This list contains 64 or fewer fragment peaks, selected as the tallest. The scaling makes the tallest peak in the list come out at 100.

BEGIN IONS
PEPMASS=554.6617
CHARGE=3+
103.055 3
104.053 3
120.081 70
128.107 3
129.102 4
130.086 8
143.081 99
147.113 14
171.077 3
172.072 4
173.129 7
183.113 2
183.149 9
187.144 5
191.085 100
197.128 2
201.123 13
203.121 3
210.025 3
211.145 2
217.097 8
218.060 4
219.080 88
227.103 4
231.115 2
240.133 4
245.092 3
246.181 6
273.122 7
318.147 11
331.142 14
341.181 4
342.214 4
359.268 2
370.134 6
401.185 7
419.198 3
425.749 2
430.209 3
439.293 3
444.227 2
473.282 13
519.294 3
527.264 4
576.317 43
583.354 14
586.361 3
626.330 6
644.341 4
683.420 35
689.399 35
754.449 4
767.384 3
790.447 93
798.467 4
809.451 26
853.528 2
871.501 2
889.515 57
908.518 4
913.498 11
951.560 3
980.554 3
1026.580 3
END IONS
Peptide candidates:
#1 RLLAEPEVAPIGLGAR, probability 90%
Modifications: none | Calculated monoisotopic mass: 1660.9624 Da | Explained intensity: 12% | Backbone bonds with an ion: 6 of 15 | Stretches of unproven order: R1-E5, P6-E7, G12-R16
Labelled peaks: 473.282 y5+, 586.361 y6+, 683.420 y7+, 342.214 y7++, 754.449 y8+, 853.528 y9+, 583.354 b5+, 809.451 b7+, 908.518 b8+

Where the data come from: Protein digestion was performed with trypsin. Data were collected on Orbitrap Fusion. Fragment peaks have been charge-reduced to 1+ wherever their charge could be determined.